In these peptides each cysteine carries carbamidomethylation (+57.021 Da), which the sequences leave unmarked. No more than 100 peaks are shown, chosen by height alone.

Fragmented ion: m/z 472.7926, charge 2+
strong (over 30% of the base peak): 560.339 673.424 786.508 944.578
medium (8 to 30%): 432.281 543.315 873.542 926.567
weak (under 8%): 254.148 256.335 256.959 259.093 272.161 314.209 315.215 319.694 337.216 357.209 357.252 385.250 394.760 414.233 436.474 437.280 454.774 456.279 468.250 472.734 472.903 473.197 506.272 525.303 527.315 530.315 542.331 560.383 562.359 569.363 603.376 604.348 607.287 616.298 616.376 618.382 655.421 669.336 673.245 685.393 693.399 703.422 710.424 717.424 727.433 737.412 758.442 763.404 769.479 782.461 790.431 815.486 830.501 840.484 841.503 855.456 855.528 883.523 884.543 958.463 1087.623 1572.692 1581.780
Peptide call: ASLIQK[hydroxyisobutyryl]AK
Confidence in the match: 90%
Other contenders: -
Modifications: hydroxyisobutyrylation on K6 | Bond coverage: 6 of 7 | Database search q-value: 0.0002 | Order not fixed by the main ion series: A7-K8
Assigned peaks:
| m/z | ion |
|---|---|
| 432.281 | y3 +K[hydroxyisobutyryl]AK |
| 560.339 | y4 +Q |
| 673.424 | y5 +I |
| 337.216 | y5 2+ |
| 786.508 | y6 +L |
| 873.542 | y7 +S |
| 272.161 | b3 +ASL |
| 385.250 | b4 +I |
| 727.433 | b6 +QK[hydroxyisobutyryl] |
| 542.331 | y4-H2O |
| 543.315 | y4-NH3 |
| 769.479 | y6-NH3 |
| 855.528 | y7-H2O |
| 254.148 | b3-H2O |
| 357.252 | a4 |
| 944.578 | p |
| 314.209 | int(SLI) |
| 414.233 | int(QK[hydroxyisobutyryl]A) |
| 456.279 | int(IQK[hydroxyisobutyryl]) |
| 527.315 | int(IQK[hydroxyisobutyryl]A) |
| 569.363 | int(LIQK[hydroxyisobutyryl]) |

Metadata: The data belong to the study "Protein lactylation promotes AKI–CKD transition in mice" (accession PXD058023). Organism of origin: Mus musculus. The sample: material: kidney. Digestion protease: trypsin. Source instrument: timsTOF Pro. Charge deconvolution was applied to those fragments whose charge was readable.